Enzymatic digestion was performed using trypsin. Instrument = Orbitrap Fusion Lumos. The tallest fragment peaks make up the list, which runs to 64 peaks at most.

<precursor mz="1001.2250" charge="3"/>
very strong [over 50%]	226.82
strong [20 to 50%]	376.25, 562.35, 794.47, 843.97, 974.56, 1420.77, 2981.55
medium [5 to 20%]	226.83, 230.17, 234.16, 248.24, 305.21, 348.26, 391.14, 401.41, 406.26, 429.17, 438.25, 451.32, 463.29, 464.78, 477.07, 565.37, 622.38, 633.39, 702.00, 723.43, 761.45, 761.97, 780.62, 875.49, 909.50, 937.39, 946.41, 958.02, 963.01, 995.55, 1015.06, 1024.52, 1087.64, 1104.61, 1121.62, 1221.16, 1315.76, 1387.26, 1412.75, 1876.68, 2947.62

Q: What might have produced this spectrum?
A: [TMTpro]-ASVAQNVILN[Deamidated]ETK[TMTpro]DDATGNK[TMTpro], almost certain

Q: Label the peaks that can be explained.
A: 305.21: intact tag; 348.26: a1; 376.25: b1; 451.32: y1; 463.29: b2; 562.35: b3; 565.37: y2; 622.38: y3; 633.39: b4; 723.43: y4; 761.45: b5; 794.47: y5; 843.97: y10^2; 875.49: b6; 909.50: y6; 958.02: y12^2; 974.56: b7; 995.55: parent-NH3^3; 1024.52: y7; 1087.64: b8; 1104.61: b15^2; 1315.76: b10

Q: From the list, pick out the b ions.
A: b1, b2, b3, b4, b5, b6, b7, b8, b10 and b15.

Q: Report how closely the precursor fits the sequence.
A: Expected m/z 1001.2256; deviation -0.6 ppm.